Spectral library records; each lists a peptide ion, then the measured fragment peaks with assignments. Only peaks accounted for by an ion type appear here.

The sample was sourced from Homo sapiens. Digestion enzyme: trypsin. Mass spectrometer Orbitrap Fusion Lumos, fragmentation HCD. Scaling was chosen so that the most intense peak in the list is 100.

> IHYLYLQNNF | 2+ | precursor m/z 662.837
1. 110.071	8 imm(H)
2. 120.081	58 imm(F)
3. 136.076	12 imm(Y)
4. 166.086	13 y1
5. 201.098	3 int. NN-CO
6. 223.155	7 a2
7. 229.093	13 int. NN
8. 242.150	11 int. LQ
9. 243.108	8 int. QN
10. 249.160	8 int. YL-CO
11. 251.150	48 b2
12. 263.102	13 y2-NH3
13. 277.154	12 int. YL
14. 280.129	13 y2
15. 301.129	10 int. HY
16. 377.145	14 y3-NH3
17. 394.172	6 y3
18. 396.202	6 b3-H2O
19. 402.227	5 b6++
20. 405.213	4 int. YLQ
21. 414.213	74 b3
22. 440.218	11 int. YLY
23. 499.302	7 a4
24. 504.220	7 y4-H2O
25. 527.297	45 b4
26. 553.301	5 int. YLYL
27. 577.277	15 int. HYLY
28. 690.361	100 b5
29. 775.449	12 a6
30. 803.445	62 b6
31. 931.503	27 b7
32. 1045.546	11 b8
Estimated probability: 99%

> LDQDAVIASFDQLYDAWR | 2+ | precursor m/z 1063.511
1. 175.119	13 y1
2. 187.071	6 int. DA
3. 229.118	7 b2
4. 244.093	22 int. DQ
5. 284.197	5 int. AVI
6. 286.140	22 int. DAV
7. 315.130	15 int. QDA
8. 357.177	15 b3
9. 359.120	20 int. DQD
10. 361.198	11 y2
11. 399.224	14 int. DAVI
12. 414.198	11 int. QDAV
13. 430.157	30 int. DQDA
14. 432.236	46 y3
15. 454.193	5 b4-H2O
16. 472.204	18 b4
17. 515.247	9 a5
18. 525.230	9 b5-H2O
19. 526.216	4 b5-NH3
20. 543.241	30 b5
21. 547.263	18 y4
22. 624.299	11 b6-H2O
23. 625.284	7 b6-NH3
24. 642.310	32 b6
25. 710.322	17 y5
26. 755.395	6 b7
27. 823.410	10 y6
28. 934.446	8 y7-NH3
29. 951.469	32 y7
30. 1066.495	22 y8
31. 1213.564	26 y9
32. 1300.596	68 y10
33. 1353.622	4 y11-H2O
34. 1371.633	100 y11
35. 1484.718	77 y12
36. 1583.786	19 y13
37. 1654.825	5 y14
Estimated probability: 99%